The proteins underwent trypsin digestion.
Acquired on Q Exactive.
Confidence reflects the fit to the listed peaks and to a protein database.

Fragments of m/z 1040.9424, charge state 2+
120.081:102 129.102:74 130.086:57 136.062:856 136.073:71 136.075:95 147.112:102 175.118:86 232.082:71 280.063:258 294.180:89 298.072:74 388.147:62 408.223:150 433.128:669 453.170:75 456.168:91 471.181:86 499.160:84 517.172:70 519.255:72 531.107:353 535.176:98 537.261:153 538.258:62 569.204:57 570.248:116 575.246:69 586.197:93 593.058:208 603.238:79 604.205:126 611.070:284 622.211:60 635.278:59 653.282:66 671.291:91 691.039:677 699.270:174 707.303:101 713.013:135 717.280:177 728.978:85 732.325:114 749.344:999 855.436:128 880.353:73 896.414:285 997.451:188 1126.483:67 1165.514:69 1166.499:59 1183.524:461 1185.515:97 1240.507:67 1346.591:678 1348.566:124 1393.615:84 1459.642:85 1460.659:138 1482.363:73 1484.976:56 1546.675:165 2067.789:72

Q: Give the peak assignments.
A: 120.081 F immonium; 129.102 y1-H2O; 130.086 y1-NH3; 136.075 Y immonium; 147.112 y1; 294.180 y2; 388.147 b5; 408.223 y3; 456.168 internal PDEN; 471.181 b6-CH4SO; 517.172 b6-H2O; 519.255 y4-H2O; 535.176 b6; 537.261 y4; 603.238 internal PDENF; 604.205 b7-H2O; 622.211 b7; 717.280 b8-H2O; 732.325 y6-NH3; 749.344 y6; 880.353 b9-H2O; 896.414 y7; 997.451 y8; 1165.514 y10-H2O; 1166.499 y10-NH3; 1183.524 y10; 1346.591 y11

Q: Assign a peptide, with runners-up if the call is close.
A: DGTGGM(+15.99)SIYGETFPDENFK
Confidence: secure, 99%